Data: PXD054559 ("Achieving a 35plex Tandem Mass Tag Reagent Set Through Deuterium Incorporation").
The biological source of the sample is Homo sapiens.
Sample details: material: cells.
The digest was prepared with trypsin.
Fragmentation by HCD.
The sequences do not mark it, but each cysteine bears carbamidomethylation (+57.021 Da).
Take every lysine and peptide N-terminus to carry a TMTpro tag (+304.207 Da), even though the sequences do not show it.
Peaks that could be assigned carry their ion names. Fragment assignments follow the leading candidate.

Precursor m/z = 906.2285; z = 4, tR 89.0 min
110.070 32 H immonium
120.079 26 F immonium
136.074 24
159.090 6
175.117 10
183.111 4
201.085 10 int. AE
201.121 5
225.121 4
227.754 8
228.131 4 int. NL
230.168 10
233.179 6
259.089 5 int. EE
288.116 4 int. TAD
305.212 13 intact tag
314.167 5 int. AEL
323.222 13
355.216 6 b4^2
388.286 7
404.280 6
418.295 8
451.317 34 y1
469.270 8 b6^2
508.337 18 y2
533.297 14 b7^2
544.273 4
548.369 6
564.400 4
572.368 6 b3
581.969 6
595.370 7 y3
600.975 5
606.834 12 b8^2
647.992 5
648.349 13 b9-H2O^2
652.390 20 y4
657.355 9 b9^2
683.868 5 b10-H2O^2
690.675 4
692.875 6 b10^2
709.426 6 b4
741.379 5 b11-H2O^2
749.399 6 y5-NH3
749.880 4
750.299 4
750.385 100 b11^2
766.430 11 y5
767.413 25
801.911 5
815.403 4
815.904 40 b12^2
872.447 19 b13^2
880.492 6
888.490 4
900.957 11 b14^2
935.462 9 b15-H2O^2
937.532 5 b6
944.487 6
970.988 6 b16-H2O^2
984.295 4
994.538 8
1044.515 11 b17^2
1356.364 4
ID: PVAHIDQFTADMLGSAELAEEVNLNGSGK 90%
Modifications: only the fixed ones
Chemical formula: C145[13C]14H255N37[15N]4O52S
Precursor error: +5.7 ppm
Intensity explained: 69%
Bonds covered: 17 of 28
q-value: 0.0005
From protein: T-complex protein 1 subunit delta (CCT4, P50991)
Location: 344-372
Organism: Homo sapiens
Residues the ladder does not order: P1-A3, I5-D6, S15-E17, L18-L24